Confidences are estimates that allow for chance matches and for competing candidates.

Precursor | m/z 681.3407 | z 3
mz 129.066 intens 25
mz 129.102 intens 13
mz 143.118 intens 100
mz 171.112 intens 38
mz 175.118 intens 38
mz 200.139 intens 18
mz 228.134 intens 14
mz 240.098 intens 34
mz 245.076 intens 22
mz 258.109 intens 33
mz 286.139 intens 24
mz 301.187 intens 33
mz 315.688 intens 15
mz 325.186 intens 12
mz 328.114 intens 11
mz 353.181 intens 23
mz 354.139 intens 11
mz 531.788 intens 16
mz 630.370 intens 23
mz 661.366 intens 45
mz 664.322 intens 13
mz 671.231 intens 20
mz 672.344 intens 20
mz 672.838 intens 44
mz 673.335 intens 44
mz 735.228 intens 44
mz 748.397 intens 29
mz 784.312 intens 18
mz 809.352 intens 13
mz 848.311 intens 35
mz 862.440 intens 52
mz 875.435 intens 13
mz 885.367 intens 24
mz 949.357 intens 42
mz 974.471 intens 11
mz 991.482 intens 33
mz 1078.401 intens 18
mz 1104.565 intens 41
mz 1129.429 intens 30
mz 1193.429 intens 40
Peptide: NLANNMGQSLNAGNAASLPGK
Confidence: about even
Explained peaks: y3 at 301.187 | b2 at 228.134 | y1-H2O at 129.102 | a2 at 200.139

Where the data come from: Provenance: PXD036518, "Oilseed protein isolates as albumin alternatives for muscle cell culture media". The study tests bulk oilseed protein isolates from rapeseed, cottonseed and soybean as cheap replacements for recombinant albumin in serum-free media for bovine muscle stem cells. The isolates were characterized by shotgun proteomics to relate their protein composition to their function in culture. Sample details: organism: Glycine max; material: soybean protein isolate; extract: alkaline extraction, acid precipitation, soluble at pH 7.2, ultrafiltration 3 kDa. Enzymatic digestion was performed using trypsin. These are HCD spectra acquired on Orbitrap Exploris 480.